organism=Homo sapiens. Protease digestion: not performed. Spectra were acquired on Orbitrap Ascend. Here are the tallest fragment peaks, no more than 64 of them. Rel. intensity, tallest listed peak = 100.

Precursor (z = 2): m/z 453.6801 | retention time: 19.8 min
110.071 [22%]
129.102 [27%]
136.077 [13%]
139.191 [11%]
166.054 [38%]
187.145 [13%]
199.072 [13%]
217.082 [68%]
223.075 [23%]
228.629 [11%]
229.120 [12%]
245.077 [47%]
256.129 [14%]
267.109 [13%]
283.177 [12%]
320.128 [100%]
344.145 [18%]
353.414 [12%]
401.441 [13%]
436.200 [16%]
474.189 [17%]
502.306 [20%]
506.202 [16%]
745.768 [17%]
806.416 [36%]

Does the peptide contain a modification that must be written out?
Affirmative: oxidation on M8.

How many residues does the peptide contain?
Its length is 8 residues.

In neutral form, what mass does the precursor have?
Result 905.346 Da; calc: (m/z − 1.00728) × 2.

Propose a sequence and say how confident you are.
DEVENPGM(ox)
ID confidence: 99%

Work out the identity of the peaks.
y3 320.128 | a2 217.082 | b2 245.077 | y1 166.054 | y2 223.075 | b3 344.145 | y3-CH4SO 256.129 | int(EV) 229.120